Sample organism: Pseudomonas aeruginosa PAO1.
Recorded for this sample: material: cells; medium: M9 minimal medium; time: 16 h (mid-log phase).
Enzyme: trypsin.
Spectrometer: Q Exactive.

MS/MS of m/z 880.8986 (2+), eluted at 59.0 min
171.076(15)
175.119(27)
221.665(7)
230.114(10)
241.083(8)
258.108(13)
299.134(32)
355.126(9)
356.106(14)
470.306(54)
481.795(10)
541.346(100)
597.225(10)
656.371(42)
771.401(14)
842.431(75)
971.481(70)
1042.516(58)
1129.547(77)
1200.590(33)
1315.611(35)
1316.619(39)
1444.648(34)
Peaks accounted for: {"175.12": "y1", "470.31": "y4", "541.35": "y5", "656.37": "y6", "771.40": "y7", "842.43": "y8", "971.48": "y9", "1042.52": "y10", "1129.55": "y11", "1200.59": "y12", "1315.61": "y13", "1444.65": "y14", "171.08": "b2-H2O", "299.13": "b3-H2O", "230.11": "internal TQ", "258.11": "internal QE", "1316.62": "y13 isotope"}
Assignment: STQEDASAEADDAPVVR (secure)
Mods: none
Molecular formula: C70H113N21O32
Calculated mass: 1759.7861 Da
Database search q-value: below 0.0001
Protein: Type IV pilus assembly ATPase PilB (pilB, P22608)
Organism: Pseudomonas aeruginosa
Observed mass: 1759.783 Da